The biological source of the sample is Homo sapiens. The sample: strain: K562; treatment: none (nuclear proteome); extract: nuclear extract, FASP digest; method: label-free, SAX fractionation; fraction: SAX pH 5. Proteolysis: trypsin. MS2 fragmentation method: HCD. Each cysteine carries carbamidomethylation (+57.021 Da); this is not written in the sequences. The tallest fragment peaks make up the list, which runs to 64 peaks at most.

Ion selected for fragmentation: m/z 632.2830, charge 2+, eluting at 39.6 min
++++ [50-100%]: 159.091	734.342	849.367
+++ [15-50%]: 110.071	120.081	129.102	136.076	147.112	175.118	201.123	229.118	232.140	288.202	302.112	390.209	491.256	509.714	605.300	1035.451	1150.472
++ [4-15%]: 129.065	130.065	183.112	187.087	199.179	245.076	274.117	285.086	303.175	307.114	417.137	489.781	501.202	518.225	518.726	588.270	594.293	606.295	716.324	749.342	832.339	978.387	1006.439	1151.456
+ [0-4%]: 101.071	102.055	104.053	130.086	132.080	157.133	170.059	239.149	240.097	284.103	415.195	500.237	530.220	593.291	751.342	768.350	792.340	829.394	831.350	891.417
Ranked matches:
  LDWDENTSAGR, 99%
PTMs: none
Chemical formula: C52H78N16O21
Monoisotopic mass: 1262.5527 Da
Precursor mass error: -1.0 ppm
Share of listed intensity explained: 64%
Source protein: Dual specificity protein kinase CLK2 (CLK2, P49760)
Protein positions: 419-429
Species: Homo sapiens
Neutral mass: 1262.551 Da
Residues the ladder does not order: none
Ions assigned: int AG-CO (101.07); imm E (102.06); int AG (129.07); imm W (159.09); y1+ (175.12); a2+ (201.12); b2+ (229.12); y2+ (232.14); int DE (245.08); int DW-CO (274.12); int DW (302.11); y3+ (303.18); y4+ (390.21); b3+ (415.20); int DWD (417.14); y5+ (491.26); y9-NH3++ (509.71); y9++ (518.23); y9++ iso1 (518.73); b4+ (530.22); y6-NH3+ (588.27); y6+ (605.30); y7-H2O+ (716.32); y7+ (734.34); y8-H2O+ (831.35); y8-NH3+ (832.34); y8+ (849.37); y9+ (1035.45); y10+ (1150.47)